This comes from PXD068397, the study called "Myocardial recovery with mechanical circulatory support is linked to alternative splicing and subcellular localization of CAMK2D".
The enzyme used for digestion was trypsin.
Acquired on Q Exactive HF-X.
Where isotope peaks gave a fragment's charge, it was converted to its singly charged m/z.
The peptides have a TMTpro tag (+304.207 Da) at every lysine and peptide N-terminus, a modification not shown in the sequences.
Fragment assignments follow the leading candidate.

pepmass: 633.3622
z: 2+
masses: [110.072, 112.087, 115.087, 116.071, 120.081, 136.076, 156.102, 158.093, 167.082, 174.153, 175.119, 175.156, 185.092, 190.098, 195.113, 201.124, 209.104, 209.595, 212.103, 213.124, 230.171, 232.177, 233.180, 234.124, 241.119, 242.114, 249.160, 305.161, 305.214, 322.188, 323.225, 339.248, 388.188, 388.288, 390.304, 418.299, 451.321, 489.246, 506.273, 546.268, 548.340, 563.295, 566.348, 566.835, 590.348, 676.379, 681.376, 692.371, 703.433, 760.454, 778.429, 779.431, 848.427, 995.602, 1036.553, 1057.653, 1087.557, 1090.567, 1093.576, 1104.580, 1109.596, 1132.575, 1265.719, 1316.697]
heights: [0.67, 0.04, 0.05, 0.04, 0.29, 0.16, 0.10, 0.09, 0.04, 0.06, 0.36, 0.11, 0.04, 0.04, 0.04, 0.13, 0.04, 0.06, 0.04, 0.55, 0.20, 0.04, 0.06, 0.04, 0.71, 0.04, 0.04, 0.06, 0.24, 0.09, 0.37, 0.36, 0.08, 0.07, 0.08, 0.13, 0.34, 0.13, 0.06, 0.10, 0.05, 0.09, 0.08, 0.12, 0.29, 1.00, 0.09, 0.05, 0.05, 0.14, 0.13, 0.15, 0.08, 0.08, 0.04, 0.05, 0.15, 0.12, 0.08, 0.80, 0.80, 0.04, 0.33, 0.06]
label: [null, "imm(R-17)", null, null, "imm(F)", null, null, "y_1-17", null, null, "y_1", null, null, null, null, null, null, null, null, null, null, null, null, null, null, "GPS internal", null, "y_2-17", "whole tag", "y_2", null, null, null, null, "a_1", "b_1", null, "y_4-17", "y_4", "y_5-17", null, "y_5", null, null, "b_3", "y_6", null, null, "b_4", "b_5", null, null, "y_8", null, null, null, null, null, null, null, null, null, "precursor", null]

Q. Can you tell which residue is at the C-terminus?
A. It is arginine (R).

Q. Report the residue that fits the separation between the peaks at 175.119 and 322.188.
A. For a gap of 147.069, the match is phenylalanine (F), with residue mass 147.068.

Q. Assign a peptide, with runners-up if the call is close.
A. LGDLGPSFR
Estimated confidence: confident, 99%
Lower-ranked matches: none found

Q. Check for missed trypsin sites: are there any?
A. There are none.

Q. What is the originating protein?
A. Perilipin-4 (PLIN4, Q96Q06), residues 1195 to 1203.

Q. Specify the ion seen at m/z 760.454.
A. At m/z 760.454 the ion is b_5, which denotes the first 5 residues (LGDLG), charge 1+.

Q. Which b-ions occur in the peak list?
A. b1, b3, b4 and b5.